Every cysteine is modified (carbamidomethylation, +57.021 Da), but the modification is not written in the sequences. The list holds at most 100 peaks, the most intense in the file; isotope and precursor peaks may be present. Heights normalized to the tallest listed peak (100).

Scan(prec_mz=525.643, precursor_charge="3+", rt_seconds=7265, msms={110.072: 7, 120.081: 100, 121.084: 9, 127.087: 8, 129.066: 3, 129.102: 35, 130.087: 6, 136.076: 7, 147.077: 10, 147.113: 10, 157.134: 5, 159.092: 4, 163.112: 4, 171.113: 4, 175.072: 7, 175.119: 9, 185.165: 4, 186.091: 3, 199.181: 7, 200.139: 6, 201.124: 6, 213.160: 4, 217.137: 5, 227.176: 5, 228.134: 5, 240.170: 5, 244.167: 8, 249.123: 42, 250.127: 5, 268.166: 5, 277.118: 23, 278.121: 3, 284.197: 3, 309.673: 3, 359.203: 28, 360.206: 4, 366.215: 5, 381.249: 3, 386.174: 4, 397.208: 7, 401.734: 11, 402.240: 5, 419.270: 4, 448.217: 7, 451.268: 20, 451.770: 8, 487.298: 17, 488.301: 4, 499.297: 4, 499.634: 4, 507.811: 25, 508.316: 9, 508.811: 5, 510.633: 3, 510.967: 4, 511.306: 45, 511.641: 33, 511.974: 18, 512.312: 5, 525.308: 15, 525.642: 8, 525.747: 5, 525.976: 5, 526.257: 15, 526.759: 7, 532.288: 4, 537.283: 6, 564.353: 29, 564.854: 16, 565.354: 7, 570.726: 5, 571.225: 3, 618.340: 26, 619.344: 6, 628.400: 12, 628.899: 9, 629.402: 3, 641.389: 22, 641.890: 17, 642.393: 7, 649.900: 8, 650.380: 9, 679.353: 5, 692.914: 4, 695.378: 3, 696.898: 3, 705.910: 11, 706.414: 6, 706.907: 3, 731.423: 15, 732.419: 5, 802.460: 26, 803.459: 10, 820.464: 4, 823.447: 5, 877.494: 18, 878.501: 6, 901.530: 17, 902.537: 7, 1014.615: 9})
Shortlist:
* (carb)-FEKLIVALMKPSR | 95%
PTMs: carbamylation on the N-terminus
Formula: C72H123N19O18S
Calculated monoisotopic mass: 1573.9014 Da
Measured neutral mass: 1573.907 Da
Order not shown by the fragments: P11-S12
Identified fragments:
imm. F	120.081
imm. F iso1	121.084
internal-VA	171.113
y1	175.119
internal-IV-CO	185.165
internal-LI-CO	199.181
internal-IV	213.160
internal-LI	227.176
internal-IVA	284.197
y5 2+	309.673
y3	359.203
y3 iso1	360.206
y6 2+	366.215
y7 2+	401.734
y7 2+ iso1	402.240
y11 3+	419.270
b3	448.217
y8 2+	451.268
y8 2+ iso1	451.770
y4	487.298
y4 iso1	488.301
y9-NH3 2+	499.297
y9 2+	507.811
y9 2+ iso1	508.316
precursor 3+	525.642
precursor 3+ iso1	525.976
y10 2+	564.353
y10 2+ iso1	564.854
y10 2+ iso2	565.354
y5	618.340
y5 iso1	619.344
y11 2+	628.400
y11 2+ iso1	628.899
y11 2+ iso2	629.402
y12 2+	692.914
y6	731.423
y7	802.460
y7 iso1	803.459
y8	901.530
y8 iso1	902.537
y9	1014.615

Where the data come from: Biological source: Homo sapiens. Sample details: material: glioblastoma cell line cells. Fragmentation | HCD.